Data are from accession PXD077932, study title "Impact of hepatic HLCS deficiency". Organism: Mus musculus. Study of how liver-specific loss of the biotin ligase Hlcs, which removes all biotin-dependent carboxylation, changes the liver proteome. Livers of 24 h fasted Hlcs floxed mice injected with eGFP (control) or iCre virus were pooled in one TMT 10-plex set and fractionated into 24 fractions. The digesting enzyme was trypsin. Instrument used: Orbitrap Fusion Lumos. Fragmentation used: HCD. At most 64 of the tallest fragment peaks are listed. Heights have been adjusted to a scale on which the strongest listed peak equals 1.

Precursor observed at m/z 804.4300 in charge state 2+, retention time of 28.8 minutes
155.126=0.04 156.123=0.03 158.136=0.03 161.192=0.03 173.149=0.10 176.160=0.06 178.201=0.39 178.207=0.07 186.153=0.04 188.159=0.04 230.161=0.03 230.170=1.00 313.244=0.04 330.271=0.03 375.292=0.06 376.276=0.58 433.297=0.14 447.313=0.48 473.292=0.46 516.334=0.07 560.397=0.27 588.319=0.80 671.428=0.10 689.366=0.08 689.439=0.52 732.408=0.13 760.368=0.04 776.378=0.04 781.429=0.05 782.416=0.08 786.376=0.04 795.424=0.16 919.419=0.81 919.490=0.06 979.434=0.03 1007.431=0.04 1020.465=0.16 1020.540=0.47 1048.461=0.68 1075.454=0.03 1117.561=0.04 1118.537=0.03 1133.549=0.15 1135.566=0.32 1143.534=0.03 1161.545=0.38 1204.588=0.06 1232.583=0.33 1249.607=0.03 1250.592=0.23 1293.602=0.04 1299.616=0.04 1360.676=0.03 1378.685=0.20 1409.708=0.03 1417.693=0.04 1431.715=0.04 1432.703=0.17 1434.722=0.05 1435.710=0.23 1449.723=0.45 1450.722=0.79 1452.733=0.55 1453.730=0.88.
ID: K(tmt)DDTDDEIAK(tmt) [good]; else (tmt)-KDDTDDEIAK(tmt) [speculative]
These differ only in where the modification sits.
Monoisotopic mass: 1606.8456 Da; Precursor error: -0.1 ppm; Backbone bonds with an ion: 8 of 9; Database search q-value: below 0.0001; Protein: Calnexin (Canx, P35564); Taxon: Mus musculus; Order taken from the database: none
Fragment matches for the leading candidate:
mz,ion
376.276,y1
447.313,y2
560.397,y3
689.439,y4
919.490,y6
1020.540,y7
1135.566,y8
1250.592,y9
473.292,b2
588.319,b3
689.366,b4
919.419,b6
1048.461,b7
1161.545,b8
1232.583,b9
671.428,y4-H2O
1117.561,y8-H2O
1118.537,y8-NH3
786.376,b5-H2O
1143.534,b8-H2O
330.271,a1
1020.465,a7
1133.549,a8
1204.588,a9
795.424,parent-H2O++
230.170,intact tag